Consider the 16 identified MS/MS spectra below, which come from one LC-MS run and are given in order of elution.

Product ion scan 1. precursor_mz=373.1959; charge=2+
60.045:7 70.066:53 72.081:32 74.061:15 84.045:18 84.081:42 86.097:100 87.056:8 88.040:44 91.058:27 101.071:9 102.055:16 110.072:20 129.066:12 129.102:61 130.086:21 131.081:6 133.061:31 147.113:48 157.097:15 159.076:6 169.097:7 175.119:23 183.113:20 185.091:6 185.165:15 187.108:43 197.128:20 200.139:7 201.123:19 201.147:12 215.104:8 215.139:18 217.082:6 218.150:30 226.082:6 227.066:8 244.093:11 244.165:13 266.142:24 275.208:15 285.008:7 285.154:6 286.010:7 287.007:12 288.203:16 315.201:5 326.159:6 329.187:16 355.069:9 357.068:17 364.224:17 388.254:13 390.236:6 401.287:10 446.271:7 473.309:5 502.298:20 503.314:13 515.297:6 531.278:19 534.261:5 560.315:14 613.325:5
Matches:
1. DQNGLAK: 90%
Formula: C30H52N10O12
Bond coverage: 4 of 6
Protein's organism: Mus musculus
Measured neutral mass: 744.377 Da
Order not fixed by the main ion series: D1-Q2, G4-L5
Peaks accounted for:
60.045 7 unassigned
70.066 53 unassigned
72.081 32 unassigned
74.061 15 unassigned
84.045 18 Imm-Q-NH3
84.081 42 Imm-K-NH3
86.097 100 Imm-L/I
87.056 8 Imm-N
88.040 44 a1
91.058 27 unassigned
101.071 9 Imm-Q
102.055 16 unassigned
110.072 20 unassigned
129.066 12 unassigned
129.102 61 y1-H2O
130.086 21 y1-NH3
131.081 6 unassigned
133.061 31 unassigned
147.113 48 y1
157.097 15 unassigned
159.076 6 unassigned
169.097 7 unassigned
175.119 23 unassigned
183.113 20 unassigned
185.091 6 unassigned
185.165 15 unassigned
187.108 43 unassigned
197.128 20 unassigned
200.139 7 y2-H2O
201.123 19 y2-NH3
201.147 12 unassigned
215.104 8 unassigned
215.139 18 unassigned
217.082 6 unassigned
218.150 30 y2
226.082 6 b2-H2O
227.066 8 b2-NH3
244.093 11 b2
244.165 13 unassigned
266.142 24 unassigned
275.208 15 unassigned
285.008 7 unassigned
285.154 6 internal NGL
286.010 7 unassigned
287.007 12 unassigned
288.203 16 unassigned
315.201 5 unassigned
326.159 6 unassigned
329.187 16 unassigned
355.069 9 unassigned
357.068 17 unassigned
364.224 17 unassigned
388.254 13 y4
390.236 6 unassigned
401.287 10 unassigned
446.271 7 unassigned
473.309 5 unassigned
502.298 20 y5
503.314 13 unassigned
515.297 6 unassigned
531.278 19 unassigned
534.261 5 unassigned
560.315 14 unassigned
613.325 5 y6-NH3

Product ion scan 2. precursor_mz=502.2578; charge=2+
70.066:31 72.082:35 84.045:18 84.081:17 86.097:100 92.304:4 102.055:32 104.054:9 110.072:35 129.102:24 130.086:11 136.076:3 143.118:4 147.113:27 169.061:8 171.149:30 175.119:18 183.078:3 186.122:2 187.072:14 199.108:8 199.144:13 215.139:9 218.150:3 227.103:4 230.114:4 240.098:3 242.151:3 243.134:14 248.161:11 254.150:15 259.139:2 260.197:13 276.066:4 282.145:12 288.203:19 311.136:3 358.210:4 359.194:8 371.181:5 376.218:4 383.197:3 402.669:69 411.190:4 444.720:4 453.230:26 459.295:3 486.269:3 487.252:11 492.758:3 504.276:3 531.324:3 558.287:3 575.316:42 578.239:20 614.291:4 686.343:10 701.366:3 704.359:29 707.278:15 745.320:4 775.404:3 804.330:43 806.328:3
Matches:
1. EGLEAQQTK: 99%
Formula: C41H70N12O17
Bond coverage: 7 of 8
Protein's organism: Mus musculus
Measured neutral mass: 1002.501 Da
Order not fixed by the main ion series: E1-G2
Peaks accounted for:
70.066 31 unassigned
72.082 35 unassigned
84.045 18 Imm-E-H2O
84.081 17 Imm-K-NH3
86.097 100 Imm-L/I
92.304 4 unassigned
102.055 32 a1
104.054 9 unassigned
110.072 35 unassigned
129.102 24 y1-H2O
130.086 11 y1-NH3
136.076 3 unassigned
143.118 4 unassigned
147.113 27 y1
169.061 8 b2-H2O
171.149 30 unassigned
175.119 18 unassigned
183.078 3 unassigned
186.122 2 unassigned
187.072 14 b2
199.108 8 unassigned
199.144 13 unassigned
215.139 9 unassigned
218.150 3 unassigned
227.103 4 unassigned
230.114 4 unassigned
240.098 3 unassigned
242.151 3 unassigned
243.134 14 unassigned
248.161 11 y2
254.150 15 unassigned
259.139 2 unassigned
260.197 13 unassigned
276.066 4 unassigned
282.145 12 b3-H2O
288.203 19 unassigned
311.136 3 unassigned
358.210 4 y3-H2O
359.194 8 y3-NH3
371.181 5 unassigned
376.218 4 y3
383.197 3 unassigned
402.669 69 unassigned
411.190 4 b4-H2O
444.720 4 unassigned
453.230 26 unassigned
459.295 3 unassigned
486.269 3 y4-H2O
487.252 11 y4-NH3
492.758 3 unassigned
504.276 3 y4
531.324 3 unassigned
558.287 3 y5-NH3
575.316 42 y5
578.239 20 unassigned
614.291 4 unassigned
686.343 10 y6-H2O
701.366 3 unassigned
704.359 29 y6
707.278 15 unassigned
745.320 4 unassigned
775.404 3 unassigned
804.330 43 unassigned
806.328 3 unassigned

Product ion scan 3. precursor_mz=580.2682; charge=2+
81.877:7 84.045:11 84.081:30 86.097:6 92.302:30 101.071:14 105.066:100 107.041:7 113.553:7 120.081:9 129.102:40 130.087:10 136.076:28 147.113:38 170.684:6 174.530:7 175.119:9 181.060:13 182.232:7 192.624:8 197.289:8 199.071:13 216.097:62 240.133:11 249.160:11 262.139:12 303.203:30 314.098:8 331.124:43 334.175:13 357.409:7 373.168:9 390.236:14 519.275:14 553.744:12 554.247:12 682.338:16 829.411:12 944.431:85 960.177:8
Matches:
1. SQDFYEKDK: 99%
Formula: C51H74N12O19
Bond coverage: 7 of 8
Protein's organism: Mus musculus
Measured neutral mass: 1158.522 Da
Order not fixed by the main ion series: S1-Q2
Peaks accounted for:
81.877 7 unassigned
84.045 11 Imm-E-H2O
84.081 30 Imm-K-NH3
86.097 6 unassigned
92.302 30 unassigned
101.071 14 Imm-Q
105.066 100 unassigned
107.041 7 unassigned
113.553 7 unassigned
120.081 9 Imm-F
129.102 40 y1-H2O
130.087 10 y1-NH3
136.076 28 Imm-Y
147.113 38 y1
170.684 6 unassigned
174.530 7 unassigned
175.119 9 unassigned
181.060 13 unassigned
182.232 7 unassigned
192.624 8 unassigned
197.289 8 unassigned
199.071 13 b2-NH3
216.097 62 b2
240.133 11 unassigned
249.160 11 unassigned
262.139 12 y2
303.203 30 unassigned
314.098 8 b3-NH3
331.124 43 b3
334.175 13 unassigned
357.409 7 unassigned
373.168 9 unassigned
390.236 14 y3
519.275 14 y4
553.744 12 unassigned
554.247 12 unassigned
682.338 16 y5
829.411 12 y6
944.431 85 y7
960.177 8 unassigned

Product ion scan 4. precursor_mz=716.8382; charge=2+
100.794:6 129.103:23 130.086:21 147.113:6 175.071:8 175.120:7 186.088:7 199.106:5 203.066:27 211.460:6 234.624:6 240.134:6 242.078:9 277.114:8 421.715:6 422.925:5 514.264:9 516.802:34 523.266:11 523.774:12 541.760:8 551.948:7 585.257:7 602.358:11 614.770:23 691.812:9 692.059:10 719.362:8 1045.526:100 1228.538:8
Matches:
1. DSGQPGTASSQELR: 90%
Formula: C56H93N19O25
Bond coverage: 4 of 13
Protein's organism: Mus musculus
Measured neutral mass: 1431.662 Da
Order not fixed by the main ion series: D1-S2, G3-Q4, P5-A8, S9-L13
Peaks accounted for:
100.794 6 unassigned
129.103 23 unassigned
130.086 21 unassigned
147.113 6 unassigned
175.071 8 a2
175.120 7 y1
186.088 7 internal GQ
199.106 5 unassigned
203.066 27 b2
211.460 6 unassigned
234.624 6 unassigned
240.134 6 unassigned
242.078 9 b3-H2O
277.114 8 unassigned
421.715 6 unassigned
422.925 5 unassigned
514.264 9 y10-H2O²⁺
516.802 34 unassigned
523.266 11 y10²⁺
523.774 12 unassigned
541.760 8 unassigned
551.948 7 unassigned
585.257 7 unassigned
602.358 11 unassigned
614.770 23 unassigned
691.812 9 unassigned
692.059 10 unassigned
719.362 8 y6
1045.526 100 y10
1228.538 8 unassigned

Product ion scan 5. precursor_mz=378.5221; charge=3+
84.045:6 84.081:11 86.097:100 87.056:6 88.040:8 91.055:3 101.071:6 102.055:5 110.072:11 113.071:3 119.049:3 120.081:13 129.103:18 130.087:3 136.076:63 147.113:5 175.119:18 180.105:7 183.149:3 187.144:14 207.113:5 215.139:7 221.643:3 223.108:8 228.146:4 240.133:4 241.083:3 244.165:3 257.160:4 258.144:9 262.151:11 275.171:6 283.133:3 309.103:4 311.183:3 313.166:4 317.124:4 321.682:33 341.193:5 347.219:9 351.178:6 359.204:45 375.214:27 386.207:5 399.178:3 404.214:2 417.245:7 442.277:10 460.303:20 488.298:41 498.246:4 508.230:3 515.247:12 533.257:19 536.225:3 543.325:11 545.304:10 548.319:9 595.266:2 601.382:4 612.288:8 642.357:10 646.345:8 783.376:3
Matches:
1. NVHFNYPSR: 99%
Formula: C51H72N16O14
Bond coverage: 6 of 8
Protein's organism: Mus musculus
Measured neutral mass: 1132.544 Da
Order not fixed by the main ion series: N1-H3
Peaks accounted for:
84.045 6 unassigned
84.081 11 unassigned
86.097 100 unassigned
87.056 6 a1
88.040 8 unassigned
91.055 3 unassigned
101.071 6 unassigned
102.055 5 unassigned
110.072 11 Imm-H
113.071 3 unassigned
119.049 3 unassigned
120.081 13 Imm-F
129.103 18 unassigned
130.087 3 unassigned
136.076 63 Imm-Y
147.113 5 unassigned
175.119 18 y1
180.105 7 y3²⁺
183.149 3 unassigned
187.144 14 unassigned
207.113 5 unassigned
215.139 7 unassigned
221.643 3 unassigned
223.108 8 unassigned
228.146 4 unassigned
240.133 4 unassigned
241.083 3 unassigned
244.165 3 unassigned
257.160 4 unassigned
258.144 9 unassigned
262.151 11 y2
275.171 6 unassigned
283.133 3 unassigned
309.103 4 unassigned
311.183 3 unassigned
313.166 4 unassigned
317.124 4 unassigned
321.682 33 unassigned
341.193 5 y3-H2O
347.219 9 unassigned
351.178 6 b3
359.204 45 y3
375.214 27 unassigned
386.207 5 unassigned
399.178 3 internal HFN
404.214 2 unassigned
417.245 7 unassigned
442.277 10 unassigned
460.303 20 unassigned
488.298 41 unassigned
498.246 4 b4
508.230 3 unassigned
515.247 12 unassigned
533.257 19 unassigned
536.225 3 unassigned
543.325 11 unassigned
545.304 10 unassigned
548.319 9 unassigned
595.266 2 b5-NH3
601.382 4 unassigned
612.288 8 b5
642.357 10 unassigned
646.345 8 unassigned
783.376 3 y6
Probably co-isolated: RAFLIEEQK, charge 3, m/z 378.55; its peaks: y1 147.11, b2 228.15, y2 275.17, b3 375.21, y3 404.21, b4 488.30, y4 533.26, b5 601.38, y5 646.35

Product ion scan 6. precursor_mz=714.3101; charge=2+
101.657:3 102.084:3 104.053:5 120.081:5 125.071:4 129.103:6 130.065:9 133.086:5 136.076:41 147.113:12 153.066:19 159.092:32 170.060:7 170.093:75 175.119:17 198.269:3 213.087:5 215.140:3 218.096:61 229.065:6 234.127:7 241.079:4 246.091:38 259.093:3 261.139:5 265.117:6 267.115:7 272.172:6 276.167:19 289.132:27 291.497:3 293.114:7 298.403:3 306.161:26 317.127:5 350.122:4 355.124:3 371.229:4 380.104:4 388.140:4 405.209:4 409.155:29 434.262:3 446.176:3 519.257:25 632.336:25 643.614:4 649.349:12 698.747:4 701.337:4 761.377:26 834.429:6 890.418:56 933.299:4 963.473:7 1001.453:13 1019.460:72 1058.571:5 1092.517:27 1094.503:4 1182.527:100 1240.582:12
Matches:
1. NMYEEEINETR: 99%
Formula: C58H90N16O24S
Bond coverage: 9 of 10
Protein's organism: Mus musculus
Measured neutral mass: 1426.606 Da
Order not fixed by the main ion series: N1-M2
Peaks accounted for:
101.657 3 unassigned
102.084 3 unassigned
104.053 5 Imm-M
120.081 5 unassigned
125.071 4 unassigned
129.103 6 unassigned
130.065 9 unassigned
133.086 5 unassigned
136.076 41 Imm-Y
147.113 12 unassigned
153.066 19 unassigned
159.092 32 unassigned
170.060 7 unassigned
170.093 75 unassigned
175.119 17 y1
198.269 3 unassigned
213.087 5 unassigned
215.140 3 unassigned
218.096 61 a2
229.065 6 b2-NH3
234.127 7 unassigned
241.079 4 internal EE-H2O
246.091 38 b2
259.093 3 internal EE
261.139 5 unassigned
265.117 6 internal YE-CO
267.115 7 unassigned
272.172 6 unassigned
276.167 19 y2
289.132 27 unassigned
291.497 3 unassigned
293.114 7 internal YE
298.403 3 unassigned
306.161 26 unassigned
317.127 5 unassigned
350.122 4 unassigned
355.124 3 unassigned
371.229 4 unassigned
380.104 4 unassigned
388.140 4 unassigned
405.209 4 y3
409.155 29 b3
434.262 3 unassigned
446.176 3 unassigned
519.257 25 y4
632.336 25 y5
643.614 4 unassigned
649.349 12 unassigned
698.747 4 unassigned
701.337 4 unassigned
761.377 26 y6
834.429 6 unassigned
890.418 56 y7
933.299 4 unassigned
963.473 7 unassigned
1001.453 13 y8-H2O
1019.460 72 y8
1058.571 5 unassigned
1092.517 27 unassigned
1094.503 4 unassigned
1182.527 100 y9
1240.582 12 unassigned
Probably co-isolated: WFEENASQSTVK, charge 2, m/z 713.34; its peaks: y1 147.11, y4 434.26, y6 649.35, y8 834.43, y9 963.47, y10 1092.52

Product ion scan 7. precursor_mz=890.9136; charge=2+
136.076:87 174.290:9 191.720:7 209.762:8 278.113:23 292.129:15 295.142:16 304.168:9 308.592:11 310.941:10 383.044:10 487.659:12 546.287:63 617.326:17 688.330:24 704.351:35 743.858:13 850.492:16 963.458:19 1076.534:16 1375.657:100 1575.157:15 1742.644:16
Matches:
1. GGYQPSDLC(cam)VSAPTGSGK: 90%
Formula: C74H117N21O28S
Bond coverage: 7 of 17
Protein's organism: Mus musculus
Measured neutral mass: 1779.813 Da
Order not fixed by the main ion series: G1-Y3, P5-D7, C9-V10, P13-K18
Peaks accounted for:
136.076 87 Imm-Y
174.290 9 unassigned
191.720 7 unassigned
209.762 8 unassigned
278.113 23 b3
292.129 15 internal YQ
295.142 16 unassigned
304.168 9 unassigned
308.592 11 unassigned
310.941 10 unassigned
383.044 10 unassigned
487.659 12 unassigned
546.287 63 y6
617.326 17 y7
688.330 24 y14²⁺
704.351 35 y8
743.858 13 y15-NH3²⁺
850.492 16 unassigned
963.458 19 y10
1076.534 16 y11
1375.657 100 y14
1575.157 15 unassigned
1742.644 16 unassigned

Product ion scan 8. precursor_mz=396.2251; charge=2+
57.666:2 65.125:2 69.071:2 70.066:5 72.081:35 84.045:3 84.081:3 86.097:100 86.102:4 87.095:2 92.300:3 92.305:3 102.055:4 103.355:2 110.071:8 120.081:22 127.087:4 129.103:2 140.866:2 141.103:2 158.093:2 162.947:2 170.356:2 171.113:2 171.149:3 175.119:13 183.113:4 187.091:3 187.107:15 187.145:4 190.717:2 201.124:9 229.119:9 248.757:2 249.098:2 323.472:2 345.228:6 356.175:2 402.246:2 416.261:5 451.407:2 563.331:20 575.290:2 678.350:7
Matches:
1. IDFAGLR: 95%
Formula: C36H58N10O10
Bond coverage: 4 of 6
Protein's organism: Mus musculus
Measured neutral mass: 790.436 Da
Order not fixed by the main ion series: I1-D2, G5-L6
Peaks accounted for:
57.666 2 unassigned
65.125 2 unassigned
69.071 2 unassigned
70.066 5 unassigned
72.081 35 unassigned
84.045 3 unassigned
84.081 3 unassigned
86.097 100 Imm-L/I
86.102 4 unassigned
87.095 2 unassigned
92.300 3 unassigned
92.305 3 unassigned
102.055 4 unassigned
103.355 2 unassigned
110.071 8 unassigned
120.081 22 Imm-F
127.087 4 unassigned
129.103 2 unassigned
140.866 2 unassigned
141.103 2 unassigned
158.093 2 y1-NH3
162.947 2 unassigned
170.356 2 unassigned
171.113 2 internal GL
171.149 3 unassigned
175.119 13 y1
183.113 4 unassigned
187.091 3 unassigned
187.107 15 unassigned
187.145 4 unassigned
190.717 2 unassigned
201.124 9 a2
229.119 9 b2
248.757 2 unassigned
249.098 2 unassigned
323.472 2 unassigned
345.228 6 y3
356.175 2 unassigned
402.246 2 unassigned
416.261 5 y4
451.407 2 unassigned
563.331 20 y5
575.290 2 unassigned
678.350 7 unassigned

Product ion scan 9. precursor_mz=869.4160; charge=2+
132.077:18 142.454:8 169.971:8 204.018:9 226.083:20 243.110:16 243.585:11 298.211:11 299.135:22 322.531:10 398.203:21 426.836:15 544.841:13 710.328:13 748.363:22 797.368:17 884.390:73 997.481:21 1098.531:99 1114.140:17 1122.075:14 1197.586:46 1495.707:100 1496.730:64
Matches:
1. NQPSNVTLSSGFMAER: 90%
Formula: C72H116N22O26S
Bond coverage: 7 of 15
Protein's organism: Mus musculus
Measured neutral mass: 1736.817 Da
Order not fixed by the main ion series: N1-Q2, P3-N5, G11-R16
Peaks accounted for:
132.077 18 unassigned
142.454 8 unassigned
169.971 8 unassigned
204.018 9 unassigned
226.083 20 b2-NH3
243.110 16 b2
243.585 11 unassigned
298.211 11 unassigned
299.135 22 internal PSN
322.531 10 unassigned
398.203 21 internal PSNV
426.836 15 unassigned
544.841 13 unassigned
710.328 13 y6
748.363 22 y14²⁺
797.368 17 y7
884.390 73 y8
997.481 21 y9
1098.531 99 y10
1114.140 17 unassigned
1122.075 14 unassigned
1197.586 46 y11
1495.707 100 y14
1496.730 64 unassigned

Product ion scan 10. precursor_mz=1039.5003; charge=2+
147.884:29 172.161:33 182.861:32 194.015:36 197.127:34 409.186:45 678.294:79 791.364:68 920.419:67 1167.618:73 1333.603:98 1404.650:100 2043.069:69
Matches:
1. LVMTQTAGNEIELGNEAC(cam)K: 90%
Formula: C85H144N24O32S2
Bond coverage: 5 of 18
Protein's organism: Mus musculus
Measured neutral mass: 2076.986 Da
Order not fixed by the main ion series: L1-T6, G8-I11, G14-K19
Peaks accounted for:
147.884 29 unassigned
172.161 33 unassigned
182.861 32 unassigned
194.015 36 unassigned
197.127 34 unassigned
409.186 45 unassigned
678.294 79 y6
791.364 68 y7
920.419 67 y8
1167.618 73 unassigned
1333.603 98 y12
1404.650 100 y13
2043.069 69 unassigned

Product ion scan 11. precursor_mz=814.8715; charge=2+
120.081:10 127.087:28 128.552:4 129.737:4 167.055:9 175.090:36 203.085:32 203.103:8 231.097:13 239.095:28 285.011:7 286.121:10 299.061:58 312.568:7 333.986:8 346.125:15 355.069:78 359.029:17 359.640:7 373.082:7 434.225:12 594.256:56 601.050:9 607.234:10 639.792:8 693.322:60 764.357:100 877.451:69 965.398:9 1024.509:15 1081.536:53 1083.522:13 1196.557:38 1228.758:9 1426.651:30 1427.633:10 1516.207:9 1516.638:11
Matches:
1. AMTEDGFLAVC(cam)SEAK: 99%
Formula: C68H109N17O25S2
Bond coverage: 9 of 14
Protein's organism: Mus musculus
Measured neutral mass: 1627.728 Da
Order not fixed by the main ion series: A1-M2, T3-E4, S12-K15
Peaks accounted for:
120.081 10 Imm-F
127.087 28 unassigned
128.552 4 unassigned
129.737 4 unassigned
167.055 9 unassigned
175.090 36 a2
203.085 32 b2
203.103 8 internal TE-CO
231.097 13 internal TE
239.095 28 unassigned
285.011 7 unassigned
286.121 10 b3-H2O
299.061 58 unassigned
312.568 7 unassigned
333.986 8 unassigned
346.125 15 internal TED
355.069 78 unassigned
359.029 17 unassigned
359.640 7 unassigned
373.082 7 unassigned
434.225 12 y4
594.256 56 y5
601.050 9 unassigned
607.234 10 unassigned
639.792 8 unassigned
693.322 60 y6
764.357 100 y7
877.451 69 y8
965.398 9 unassigned
1024.509 15 y9
1081.536 53 y10
1083.522 13 unassigned
1196.557 38 y11
1228.758 9 unassigned
1426.651 30 y13
1427.633 10 unassigned
1516.207 9 unassigned
1516.638 11 unassigned

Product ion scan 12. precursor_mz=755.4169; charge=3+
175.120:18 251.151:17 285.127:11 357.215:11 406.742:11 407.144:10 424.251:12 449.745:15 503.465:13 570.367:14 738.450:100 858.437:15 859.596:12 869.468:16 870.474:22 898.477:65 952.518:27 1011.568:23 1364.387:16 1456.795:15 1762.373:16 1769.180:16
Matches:
1. SEKPVSIQPSSILC(cam)PAPVLNK: 90%
Formula: C100H170N26O31S
Bond coverage: 5 of 20
Protein's organism: Mus musculus
Measured neutral mass: 2263.229 Da
Order not fixed by the main ion series: S1-Q8, P9-I12, P15-A16, P17-K21
Peaks accounted for:
175.120 18 unassigned
251.151 17 unassigned
285.127 11 unassigned
357.215 11 y3-NH3
406.742 11 unassigned
407.144 10 unassigned
424.251 12 unassigned
449.745 15 y8²⁺
503.465 13 unassigned
570.367 14 y5
738.450 100 y7
858.437 15 unassigned
859.596 12 unassigned
869.468 16 b8
870.474 22 unassigned
898.477 65 y8
952.518 27 unassigned
1011.568 23 y9
1364.387 16 unassigned
1456.795 15 unassigned
1762.373 16 unassigned
1769.180 16 unassigned

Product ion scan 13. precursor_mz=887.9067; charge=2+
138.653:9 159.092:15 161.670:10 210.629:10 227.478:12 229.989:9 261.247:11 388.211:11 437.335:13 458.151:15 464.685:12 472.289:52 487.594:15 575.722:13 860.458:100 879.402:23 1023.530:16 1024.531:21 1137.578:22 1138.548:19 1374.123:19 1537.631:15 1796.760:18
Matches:
1. QC(cam)WYNYPYQPLSR: 90%
Formula: C82H111N21O22S
Bond coverage: 4 of 12
Protein's organism: Mus musculus
Measured neutral mass: 1773.799 Da
Order not fixed by the main ion series: Q1-Y4, P7-Q9, P10-R13
Peaks accounted for:
138.653 9 unassigned
159.092 15 Imm-W
161.670 10 unassigned
210.629 10 unassigned
227.478 12 unassigned
229.989 9 unassigned
261.247 11 unassigned
388.211 11 unassigned
437.335 13 unassigned
458.151 15 b3-NH3
464.685 12 unassigned
472.289 52 y4
487.594 15 unassigned
575.722 13 unassigned
860.458 100 y7
879.402 23 precursor-NH3²⁺
1023.530 16 y8
1024.531 21 unassigned
1137.578 22 y9
1138.548 19 unassigned
1374.123 19 unassigned
1537.631 15 unassigned
1796.760 18 unassigned

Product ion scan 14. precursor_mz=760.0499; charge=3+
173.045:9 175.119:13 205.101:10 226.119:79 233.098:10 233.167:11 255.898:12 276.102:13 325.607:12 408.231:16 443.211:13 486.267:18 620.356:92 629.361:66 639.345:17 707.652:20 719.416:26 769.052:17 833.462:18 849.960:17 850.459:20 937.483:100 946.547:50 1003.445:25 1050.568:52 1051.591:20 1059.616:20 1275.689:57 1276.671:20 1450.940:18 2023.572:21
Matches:
1. M(ox)QAQATVEGAPQLSMVGLFQR: 90%
Formula: C97H160N28O31S2
Bond coverage: 8 of 20
Protein's organism: Mus musculus
Measured neutral mass: 2277.128 Da
Order not fixed by the main ion series: M1-Q2, A3-A10, P11-Q12, G17-Q20
Peaks accounted for:
173.045 9 unassigned
175.119 13 y1
205.101 10 unassigned
226.119 79 internal PQ
233.098 10 unassigned
233.167 11 unassigned
255.898 12 unassigned
276.102 13 b2
325.607 12 unassigned
408.231 16 unassigned
443.211 13 unassigned
486.267 18 unassigned
620.356 92 y5
629.361 66 unassigned
639.345 17 unassigned
707.652 20 unassigned
719.416 26 y6
769.052 17 unassigned
833.462 18 unassigned
849.960 17 unassigned
850.459 20 y7
937.483 100 y8
946.547 50 unassigned
1003.445 25 b10
1050.568 52 y9
1051.591 20 unassigned
1059.616 20 unassigned
1275.689 57 y11
1276.671 20 unassigned
1450.940 18 unassigned
2023.572 21 unassigned

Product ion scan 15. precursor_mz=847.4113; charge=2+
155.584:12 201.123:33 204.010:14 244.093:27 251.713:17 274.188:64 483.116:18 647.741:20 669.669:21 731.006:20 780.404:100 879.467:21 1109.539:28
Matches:
1. DLNELDDVPFFDVR: 90%
Formula: C76H112N18O26
Bond coverage: 4 of 13
Protein's organism: Mus musculus
Measured neutral mass: 1692.808 Da
Order not fixed by the main ion series: D1-L5, P9-D12, V13-R14
Peaks accounted for:
155.584 12 unassigned
201.123 33 a2
204.010 14 unassigned
244.093 27 internal NE
251.713 17 unassigned
274.188 64 y2
483.116 18 unassigned
647.741 20 unassigned
669.669 21 unassigned
731.006 20 unassigned
780.404 100 y6
879.467 21 y7
1109.539 28 y9

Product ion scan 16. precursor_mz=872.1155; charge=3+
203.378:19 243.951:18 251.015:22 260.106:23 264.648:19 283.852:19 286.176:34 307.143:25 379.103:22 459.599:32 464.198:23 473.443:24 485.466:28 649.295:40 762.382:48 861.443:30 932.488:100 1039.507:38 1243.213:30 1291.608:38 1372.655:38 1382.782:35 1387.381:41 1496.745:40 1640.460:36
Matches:
1. IATLDMPSDQIAANLQAVINEVC(cam)K: 90%
Formula: C111H188N30O38S2
Bond coverage: 6 of 23
Protein's organism: Mus musculus
Measured neutral mass: 2613.325 Da
Order not fixed by the main ion series: I1-T3, L4-Q16, N20-V22, C23-K24
Peaks accounted for:
203.378 19 unassigned
243.951 18 unassigned
251.015 22 unassigned
260.106 23 unassigned
264.648 19 unassigned
283.852 19 unassigned
286.176 34 b3
307.143 25 y2
379.103 22 unassigned
459.599 32 unassigned
464.198 23 unassigned
473.443 24 unassigned
485.466 28 unassigned
649.295 40 y5
762.382 48 y6
861.443 30 y7
932.488 100 y8
1039.507 38 unassigned
1243.213 30 unassigned
1291.608 38 unassigned
1372.655 38 unassigned
1382.782 35 unassigned
1387.381 41 unassigned
1496.745 40 unassigned
1640.460 36 unassigned

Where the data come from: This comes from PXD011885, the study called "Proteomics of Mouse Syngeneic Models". Sampled organism(s): Mus musculus. Ten commonly used mouse syngeneic tumor models were characterised by proteomics, alongside genomics and transcriptomics, to compare them with human tumors for immuno-oncology model selection. Cells grown in vitro and tumors grown in immunocompetent strain-matched mice were split into membrane-enriched and soluble fractions. These runs are membrane fractions, one per model. Sample details: strain: CT26; tumor type: colorectal cancer; extract: membrane-enriched fraction. Proteolytic enzyme: trypsin. Recorded with HCD fragmentation (instrument: Q Exactive).